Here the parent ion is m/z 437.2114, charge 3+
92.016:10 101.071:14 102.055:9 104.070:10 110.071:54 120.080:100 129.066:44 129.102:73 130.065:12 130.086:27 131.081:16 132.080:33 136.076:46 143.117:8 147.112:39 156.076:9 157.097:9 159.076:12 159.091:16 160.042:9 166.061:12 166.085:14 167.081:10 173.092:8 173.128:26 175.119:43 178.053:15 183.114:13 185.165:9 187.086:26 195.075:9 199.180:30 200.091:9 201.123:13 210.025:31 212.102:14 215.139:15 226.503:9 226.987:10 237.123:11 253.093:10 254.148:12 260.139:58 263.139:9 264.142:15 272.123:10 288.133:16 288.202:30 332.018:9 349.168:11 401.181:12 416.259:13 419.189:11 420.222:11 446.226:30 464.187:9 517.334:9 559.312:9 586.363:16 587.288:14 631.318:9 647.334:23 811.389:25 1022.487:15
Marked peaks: 147.11 is y1 +K, 349.17 is y3 +SD, 446.23 is y4 +P, 559.31 is y5 +L, 811.39 is y7 +HD, 1022.49 is y9 +PN, 288.13 is b2 +TW, 129.10 is y1-H2O, 130.09 is y1-NH3, 166.09 is y3-H2O(2+), 260.14 is a2, 464.19 is internal-PNHD, 110.07 is H immonium, 159.09 is W immonium
Plausible peptides:
1) TWPNHDLPSDK [0.99]
Monoisotopic mass: 1308.6099 Da; Mass error: +1.9 ppm; Intensity explained: 31%; Cleavages seen: 6 of 10; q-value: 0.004; From protein: Unconventional myosin-Id (Myo1d, Q5SYD0); Organism: Mus musculus; Neutral mass: 1308.612 Da; Peptide ends: one end was not made by the enzyme

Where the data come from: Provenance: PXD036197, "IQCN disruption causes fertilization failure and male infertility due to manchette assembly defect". Species: Mus musculus. The study examines how loss of the IQ-motif protein IQCN causes sperm head defects and fertilization failure. Calmodulin was immunoprecipitated from testes of wild-type and Iqcn knockout mice (two per group) and co-precipitated proteins were quantified label-free by LC-MS to find calmodulin-binding proteins altered by IQCN loss. Conditions of this sample: strain: C57BL/6J; material: testis; time: 8 weeks of age; extract: calmodulin immunoprecipitation eluate. The peptides come from proteins digested with trypsin. The instrument in this experiment was Q Exactive HF. Where isotope peaks gave a fragment's charge, it was converted to its singly charged m/z.